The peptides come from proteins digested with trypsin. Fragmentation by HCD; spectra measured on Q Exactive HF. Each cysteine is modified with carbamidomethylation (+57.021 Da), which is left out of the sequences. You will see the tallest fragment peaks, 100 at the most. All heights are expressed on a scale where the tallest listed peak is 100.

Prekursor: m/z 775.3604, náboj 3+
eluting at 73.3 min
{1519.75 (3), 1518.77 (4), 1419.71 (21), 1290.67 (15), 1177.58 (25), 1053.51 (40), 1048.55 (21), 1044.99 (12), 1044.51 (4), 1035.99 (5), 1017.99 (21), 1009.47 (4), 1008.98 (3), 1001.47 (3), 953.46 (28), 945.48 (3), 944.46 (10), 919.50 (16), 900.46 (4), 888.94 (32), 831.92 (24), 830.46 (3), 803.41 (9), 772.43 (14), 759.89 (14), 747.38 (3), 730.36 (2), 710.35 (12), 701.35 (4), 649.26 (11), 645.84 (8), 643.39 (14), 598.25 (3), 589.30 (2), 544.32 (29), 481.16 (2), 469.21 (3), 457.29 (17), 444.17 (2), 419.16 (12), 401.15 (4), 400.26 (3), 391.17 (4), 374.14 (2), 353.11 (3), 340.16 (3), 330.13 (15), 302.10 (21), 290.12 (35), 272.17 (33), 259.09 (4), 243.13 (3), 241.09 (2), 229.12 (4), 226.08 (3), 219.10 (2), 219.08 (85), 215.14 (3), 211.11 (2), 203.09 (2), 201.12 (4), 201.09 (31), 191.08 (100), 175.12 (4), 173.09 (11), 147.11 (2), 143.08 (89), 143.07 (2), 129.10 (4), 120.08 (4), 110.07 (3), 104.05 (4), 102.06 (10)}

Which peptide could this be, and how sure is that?
* SMAEENGSVELEEFEVSGKPR	very high

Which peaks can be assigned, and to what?
mz,ion
102.06,imm(E)
104.05,imm(M)
120.08,imm(F)
173.09,internal AE-CO
175.12,y1
191.08,a2
201.09,internal AE
201.12,internal VE-CO
203.09,internal MA
211.11,internal VE-H2O
215.14,internal EL-CO
219.08,b2
229.12,internal VE
243.13,internal EL
259.09,internal EE
272.17,y2
290.12,b3
330.13,internal AEE
391.17,a4
400.26,y3
401.15,b4-H2O
419.16,b4
444.17,internal AEEN
457.29,y4
544.32,y5
589.30,y10^2
643.39,y6
645.84,y11^2
701.35,y12-H2O^2
710.35,y12^2
759.89,y13^2
772.43,y7
803.41,y14^2
831.92,y15^2
888.94,y16^2
919.50,y8
944.46,y17-H2O^2
953.46,y17^2
1008.98,y18-H2O^2
1009.47,y18-NH3^2
1017.99,y18^2
1044.51,y19-H2O^2
1044.99,y19-NH3^2
1048.55,y9
1053.51,y19^2
1177.58,y10
1290.67,y11
1419.71,y12
1518.77,y13